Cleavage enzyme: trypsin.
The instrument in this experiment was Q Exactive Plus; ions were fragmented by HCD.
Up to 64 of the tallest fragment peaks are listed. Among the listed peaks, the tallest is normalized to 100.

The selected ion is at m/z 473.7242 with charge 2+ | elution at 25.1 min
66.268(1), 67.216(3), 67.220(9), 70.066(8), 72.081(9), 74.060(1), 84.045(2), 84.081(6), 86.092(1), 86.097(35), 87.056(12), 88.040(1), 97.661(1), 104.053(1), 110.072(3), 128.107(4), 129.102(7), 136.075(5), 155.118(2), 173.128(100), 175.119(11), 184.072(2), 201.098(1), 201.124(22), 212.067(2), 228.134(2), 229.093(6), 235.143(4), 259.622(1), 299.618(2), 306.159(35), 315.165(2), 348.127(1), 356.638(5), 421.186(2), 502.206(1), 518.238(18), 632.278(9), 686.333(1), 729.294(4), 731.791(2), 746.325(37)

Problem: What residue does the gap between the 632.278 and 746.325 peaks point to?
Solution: The two peaks differ by 114.047; this matches asparagine (N), residue mass 114.043.

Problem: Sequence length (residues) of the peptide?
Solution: 8 residues.

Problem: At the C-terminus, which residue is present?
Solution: Arginine, R.

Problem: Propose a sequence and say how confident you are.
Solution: SINNPDMR [secure]

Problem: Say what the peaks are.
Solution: 175.119 -> y1 | 306.159 -> y2 | 421.186 -> y3 | 518.238 -> y4 | 259.622 -> y4 2+ | 632.278 -> y5 | 746.325 -> y6 | 201.124 -> b2 | 315.165 -> b3 | 729.294 -> y6-NH3 | 173.128 -> a2 | 201.098 -> internal NN-CO | 228.134 -> internal IN | 229.093 -> internal NN | 70.066 -> imm. P | 86.097 -> imm. L/I | 87.056 -> imm. N | 88.040 -> imm. D | 104.053 -> imm. M